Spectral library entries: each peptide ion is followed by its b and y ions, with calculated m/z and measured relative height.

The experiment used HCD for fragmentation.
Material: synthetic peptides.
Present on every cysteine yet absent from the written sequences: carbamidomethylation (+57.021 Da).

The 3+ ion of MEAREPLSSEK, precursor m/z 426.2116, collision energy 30
[573.29,100] y10^2
[508.77,67] y9^2
[450.22,26] y4
[147.11,23] y1
[363.19,10] y3
[617.27,10] b5
[660.36,9] y6
[261.09,7] b2
[276.16,6] y2
[309.14,5] b5^2
[357.67,4] b6^2
[563.30,4] y5
[330.68,3] y6^2
[473.25,3] y8^2
[714.32,3] b6
[414.21,2] b7^2
[488.23,2] b4
[789.40,2] y7

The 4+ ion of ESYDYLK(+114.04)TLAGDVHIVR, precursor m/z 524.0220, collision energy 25
[433.75,100] y8^2
[540.81,48] y10^2
[490.29,31] y9^2
[441.59,28] y11^3
[398.23,21] y7^2
[312.20,16] y5^2
[626.34,15] y15^3
[866.48,13] y8
[524.33,12] y4
[479.28,11] y12^3
[533.64,9] y13^3
[387.27,7] y3
[571.98,7] y14^3
[795.45,7] y7
[655.35,5] y16^3
[661.88,5] y11^2
[262.67,4] y4^2
[771.32,4] b6
[175.12,3] y1
[274.19,3] y2
[623.40,3] y5
[217.08,2] b2
[327.19,2] y9^3
[360.88,2] y10^3
[369.72,2] y6^2
[658.24,2] b5
[738.43,2] y6
[1013.46,1] b7

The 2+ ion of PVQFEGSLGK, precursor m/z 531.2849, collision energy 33
[865.44,100] y8
[197.13,80] b2
[737.38,80] y7
[964.51,45] y9
[325.19,42] b3
[147.11,37] y1
[204.13,37] y2
[461.27,37] y5
[590.31,31] y6
[317.22,16] y3
[404.25,10] y4
[472.26,6] b4
[433.22,5] y8^2
[601.30,5] b5
[745.35,5] b7
[658.32,4] b6
[482.76,2] y9^2
[915.46,2] b9
[858.44,1] b8

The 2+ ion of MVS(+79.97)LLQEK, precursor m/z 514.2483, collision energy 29
[797.38,100] y6
[231.12,44] b2
[517.30,42] y4
[404.21,27] y3
[630.38,20] y5
[147.11,19] y1
[276.16,18] y2
[896.45,18] y7
[398.11,13] b3
[448.73,9] y7^2